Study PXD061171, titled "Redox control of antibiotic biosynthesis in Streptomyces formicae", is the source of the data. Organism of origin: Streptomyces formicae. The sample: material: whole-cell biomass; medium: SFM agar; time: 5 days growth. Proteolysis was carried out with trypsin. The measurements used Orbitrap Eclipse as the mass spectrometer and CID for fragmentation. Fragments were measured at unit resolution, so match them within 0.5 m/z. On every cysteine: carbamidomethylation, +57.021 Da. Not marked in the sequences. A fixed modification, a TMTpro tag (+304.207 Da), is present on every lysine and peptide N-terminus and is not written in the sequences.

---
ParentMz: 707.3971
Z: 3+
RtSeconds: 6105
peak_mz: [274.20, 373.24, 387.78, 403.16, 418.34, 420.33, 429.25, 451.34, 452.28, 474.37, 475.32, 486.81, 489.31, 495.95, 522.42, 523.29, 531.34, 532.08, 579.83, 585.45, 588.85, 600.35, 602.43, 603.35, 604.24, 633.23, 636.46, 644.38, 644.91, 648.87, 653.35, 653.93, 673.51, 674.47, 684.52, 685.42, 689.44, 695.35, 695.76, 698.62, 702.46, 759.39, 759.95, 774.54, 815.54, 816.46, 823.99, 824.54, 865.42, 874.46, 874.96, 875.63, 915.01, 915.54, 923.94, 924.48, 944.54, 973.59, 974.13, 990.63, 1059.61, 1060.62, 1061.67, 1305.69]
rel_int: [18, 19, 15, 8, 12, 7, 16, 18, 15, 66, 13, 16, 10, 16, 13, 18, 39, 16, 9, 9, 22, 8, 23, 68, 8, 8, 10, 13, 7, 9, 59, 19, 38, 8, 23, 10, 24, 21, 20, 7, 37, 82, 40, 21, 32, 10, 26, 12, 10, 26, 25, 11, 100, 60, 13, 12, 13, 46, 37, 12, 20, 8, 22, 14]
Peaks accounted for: 274.20 y2, 373.24 y3, 474.37 y4, 603.35 y5, 702.46 y6, 815.54 y7, 944.54 y8, 1059.61 y9, 418.34 b1, 489.31 b2, 602.43 b3, 673.51 b4, 774.54 b5, 990.63 b7, 1061.67 b8, 531.34 b8^2, 588.85 b9^2, 1305.69 b10, 653.35 b10^2, 759.39 b12^2, 823.99 b13^2, 874.46 b14^2, 923.94 b15^2, 973.59 b16^2, 579.83 b9-H2O^2, 644.38 b10-H2O^2, 915.01 b15-H2O^2, 585.45 y5-H2O or b3-NH3, 475.32 y4 13C, 604.24 y5 13C, 674.47 b4 13C, 1060.62 y9 13C
Plausible peptides: {"IALATTDADEIVETVVR": "very high, 99%"}
PTMs: only the fixed ones; Chemical formula: C86[13C]7H159N21[15N]2O32; Theoretical neutral mass: 2119.1697 Da; Specificity: one end was not made by the enzyme; Order taken from the database: T6-D7